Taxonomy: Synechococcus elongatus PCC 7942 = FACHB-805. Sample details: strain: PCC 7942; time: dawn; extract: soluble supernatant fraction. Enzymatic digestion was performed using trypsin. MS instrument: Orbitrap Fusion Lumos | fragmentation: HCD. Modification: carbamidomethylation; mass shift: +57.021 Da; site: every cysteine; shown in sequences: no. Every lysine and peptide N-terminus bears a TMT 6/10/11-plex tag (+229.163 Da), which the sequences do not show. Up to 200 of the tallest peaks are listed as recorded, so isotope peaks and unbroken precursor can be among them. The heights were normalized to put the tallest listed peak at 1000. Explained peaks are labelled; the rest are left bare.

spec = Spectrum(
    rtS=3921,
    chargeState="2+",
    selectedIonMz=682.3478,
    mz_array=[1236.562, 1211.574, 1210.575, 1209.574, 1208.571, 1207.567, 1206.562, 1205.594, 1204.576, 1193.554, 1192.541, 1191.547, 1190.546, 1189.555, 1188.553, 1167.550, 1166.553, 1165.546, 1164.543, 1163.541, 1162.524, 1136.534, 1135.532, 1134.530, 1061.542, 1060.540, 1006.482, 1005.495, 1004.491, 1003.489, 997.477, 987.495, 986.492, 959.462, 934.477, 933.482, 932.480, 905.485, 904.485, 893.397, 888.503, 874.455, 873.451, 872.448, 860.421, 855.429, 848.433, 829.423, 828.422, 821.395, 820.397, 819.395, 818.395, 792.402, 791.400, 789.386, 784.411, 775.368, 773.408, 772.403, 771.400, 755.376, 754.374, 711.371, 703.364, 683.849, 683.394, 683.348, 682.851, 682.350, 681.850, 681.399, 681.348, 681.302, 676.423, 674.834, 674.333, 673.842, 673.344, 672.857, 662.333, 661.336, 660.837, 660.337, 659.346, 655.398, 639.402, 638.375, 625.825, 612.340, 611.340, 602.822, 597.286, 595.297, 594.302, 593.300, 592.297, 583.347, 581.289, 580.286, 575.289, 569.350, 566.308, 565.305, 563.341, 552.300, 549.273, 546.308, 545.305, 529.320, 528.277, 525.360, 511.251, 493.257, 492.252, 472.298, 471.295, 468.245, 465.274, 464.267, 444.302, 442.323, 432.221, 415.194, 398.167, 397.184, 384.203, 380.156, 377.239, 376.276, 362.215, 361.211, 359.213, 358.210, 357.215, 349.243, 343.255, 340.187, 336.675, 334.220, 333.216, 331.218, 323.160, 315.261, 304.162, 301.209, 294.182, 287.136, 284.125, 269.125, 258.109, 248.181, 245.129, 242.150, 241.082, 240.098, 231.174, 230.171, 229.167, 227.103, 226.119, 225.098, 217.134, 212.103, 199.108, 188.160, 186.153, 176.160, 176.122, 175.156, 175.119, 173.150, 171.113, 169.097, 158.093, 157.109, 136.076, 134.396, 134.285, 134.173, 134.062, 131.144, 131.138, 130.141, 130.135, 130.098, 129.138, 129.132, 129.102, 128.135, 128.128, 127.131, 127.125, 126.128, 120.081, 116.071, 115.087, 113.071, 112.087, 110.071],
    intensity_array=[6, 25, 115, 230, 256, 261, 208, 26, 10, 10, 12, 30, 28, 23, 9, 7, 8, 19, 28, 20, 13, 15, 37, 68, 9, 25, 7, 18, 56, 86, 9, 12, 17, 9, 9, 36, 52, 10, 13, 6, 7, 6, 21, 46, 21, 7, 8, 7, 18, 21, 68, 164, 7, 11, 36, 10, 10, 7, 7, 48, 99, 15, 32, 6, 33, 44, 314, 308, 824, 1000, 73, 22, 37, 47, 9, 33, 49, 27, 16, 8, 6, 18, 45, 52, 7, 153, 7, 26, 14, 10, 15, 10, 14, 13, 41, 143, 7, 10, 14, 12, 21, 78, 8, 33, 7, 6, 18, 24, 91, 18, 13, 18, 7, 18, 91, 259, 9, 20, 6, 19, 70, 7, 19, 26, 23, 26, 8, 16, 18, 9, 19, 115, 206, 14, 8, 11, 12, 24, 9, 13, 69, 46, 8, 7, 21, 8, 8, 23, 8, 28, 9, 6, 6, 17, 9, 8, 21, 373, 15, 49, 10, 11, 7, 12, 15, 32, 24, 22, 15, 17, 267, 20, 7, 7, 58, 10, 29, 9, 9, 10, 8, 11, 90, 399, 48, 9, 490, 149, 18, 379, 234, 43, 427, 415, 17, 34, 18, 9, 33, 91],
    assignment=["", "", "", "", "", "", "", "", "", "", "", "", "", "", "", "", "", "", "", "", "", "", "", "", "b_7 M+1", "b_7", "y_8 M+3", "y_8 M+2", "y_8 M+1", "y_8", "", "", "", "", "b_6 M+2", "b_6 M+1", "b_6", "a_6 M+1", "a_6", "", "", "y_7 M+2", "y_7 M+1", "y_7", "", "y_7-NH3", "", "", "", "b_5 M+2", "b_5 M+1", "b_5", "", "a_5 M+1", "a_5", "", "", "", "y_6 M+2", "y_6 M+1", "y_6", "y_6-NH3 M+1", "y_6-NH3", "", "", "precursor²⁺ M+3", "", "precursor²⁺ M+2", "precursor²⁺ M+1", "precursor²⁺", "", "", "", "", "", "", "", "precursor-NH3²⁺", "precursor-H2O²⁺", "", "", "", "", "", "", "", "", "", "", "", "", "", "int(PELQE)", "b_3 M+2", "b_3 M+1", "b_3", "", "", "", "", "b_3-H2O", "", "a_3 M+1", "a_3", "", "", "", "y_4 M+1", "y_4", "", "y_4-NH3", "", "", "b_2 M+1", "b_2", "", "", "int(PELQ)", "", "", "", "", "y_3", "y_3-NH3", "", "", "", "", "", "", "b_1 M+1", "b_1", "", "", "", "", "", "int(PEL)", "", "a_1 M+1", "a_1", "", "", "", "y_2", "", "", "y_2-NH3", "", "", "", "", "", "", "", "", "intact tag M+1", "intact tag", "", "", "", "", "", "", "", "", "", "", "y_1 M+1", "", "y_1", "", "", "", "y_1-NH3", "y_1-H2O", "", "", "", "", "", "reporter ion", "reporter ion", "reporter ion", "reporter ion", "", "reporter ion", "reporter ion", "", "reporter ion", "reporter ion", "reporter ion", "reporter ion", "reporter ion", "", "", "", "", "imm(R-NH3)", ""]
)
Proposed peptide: MMTPELQER
Estimated confidence: near certain
Chemical formula: C54[13C]4H99N14[15N]O18S2; Explained intensity: 64%; Cleavages seen: 7 of 8; Protein match: Glutaredoxin (Synpcc7942_1145, Q31P44); Location: 1-9; Precursor neutral mass: 1362.681 Da